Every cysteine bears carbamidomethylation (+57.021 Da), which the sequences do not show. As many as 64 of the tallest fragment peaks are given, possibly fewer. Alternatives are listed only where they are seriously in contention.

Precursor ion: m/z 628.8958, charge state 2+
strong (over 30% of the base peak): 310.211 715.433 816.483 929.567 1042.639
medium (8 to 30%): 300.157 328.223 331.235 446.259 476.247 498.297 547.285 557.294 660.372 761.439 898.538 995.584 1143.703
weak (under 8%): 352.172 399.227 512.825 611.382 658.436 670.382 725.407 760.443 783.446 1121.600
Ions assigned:
y3 331.235
y4 446.259
y7 715.433
y8 816.483
y9 929.567
y10 1042.639
y11 1143.703
b3 328.223
y10-H2O++ 512.825
b3-H2O 310.211
int(DAL) 300.157
int(LVDA) 399.227
Likeliest peptide: ITLLTGLVDALK
Chance of being right: 99%
PTMs: none
Molecular formula: C58H105N13O17
Error: +1.5 ppm
Intensity explained: 70%
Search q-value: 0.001
Protein match: Acetyl-CoA acetyltransferase family protein (MXAN_6988, Q1CWX1)
Location: 29-40
Cleavage: one end was not made by the enzyme
Residues whose order the peaks leave open: G6-V8, A10-K12

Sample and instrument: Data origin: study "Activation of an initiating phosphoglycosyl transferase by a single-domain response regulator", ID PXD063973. Source species: Myxococcus xanthus DK 1622. The sample: strain: DK1622 background; material: cells. Protein digestion was performed with trypsin. Fragmentation by HCD; spectra measured on Orbitrap Exploris 480.